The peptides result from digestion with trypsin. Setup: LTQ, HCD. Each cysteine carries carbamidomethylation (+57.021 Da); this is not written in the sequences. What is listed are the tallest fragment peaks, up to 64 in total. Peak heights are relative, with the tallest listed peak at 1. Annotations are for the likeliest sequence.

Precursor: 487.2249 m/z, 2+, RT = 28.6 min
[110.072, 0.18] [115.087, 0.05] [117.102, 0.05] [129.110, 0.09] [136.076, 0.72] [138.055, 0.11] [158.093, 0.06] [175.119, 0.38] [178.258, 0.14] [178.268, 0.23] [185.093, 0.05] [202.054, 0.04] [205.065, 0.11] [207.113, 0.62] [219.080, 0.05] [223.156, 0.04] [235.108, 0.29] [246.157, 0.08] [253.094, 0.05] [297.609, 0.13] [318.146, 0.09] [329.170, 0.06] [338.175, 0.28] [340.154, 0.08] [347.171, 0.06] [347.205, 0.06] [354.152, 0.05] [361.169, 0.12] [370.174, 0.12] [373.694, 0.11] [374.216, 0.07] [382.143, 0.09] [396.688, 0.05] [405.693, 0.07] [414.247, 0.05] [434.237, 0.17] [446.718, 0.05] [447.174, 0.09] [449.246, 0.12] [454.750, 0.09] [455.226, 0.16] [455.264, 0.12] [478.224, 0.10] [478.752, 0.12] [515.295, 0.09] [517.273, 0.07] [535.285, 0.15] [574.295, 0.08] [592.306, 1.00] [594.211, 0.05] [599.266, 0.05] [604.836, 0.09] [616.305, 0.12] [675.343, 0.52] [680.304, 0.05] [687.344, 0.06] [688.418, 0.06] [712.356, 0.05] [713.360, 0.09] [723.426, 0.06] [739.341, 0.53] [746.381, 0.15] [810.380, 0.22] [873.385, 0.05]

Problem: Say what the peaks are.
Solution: {"175.12": "y1", "246.16": "y2", "347.21": "y3", "434.24": "y4", "535.29": "y5", "592.31": "y6", "739.34": "y7", "370.17": "y7^2", "810.38": "y8", "405.69": "y8^2", "235.11": "b2", "382.14": "b3", "158.09": "y1-NH3", "517.27": "y5-H2O", "574.30": "y6-H2O", "675.34": "y7-CH4SO", "338.18": "y7-CH4SO^2", "361.17": "y7-H2O^2", "746.38": "y8-CH4SO", "373.69": "y8-CH4SO^2", "396.69": "y8-H2O^2", "318.15": "b3-CH4SO", "207.11": "a2", "354.15": "a3", "455.23": "prec-CH4SO^2", "478.22": "prec-H2O^2", "205.07": "int. M[+15.9949]G", "219.08": "int. AM[+15.9949]", "136.08": "imm. Y"}

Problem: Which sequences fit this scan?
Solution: YAM[+15.9949]GTSTAR, probability 99%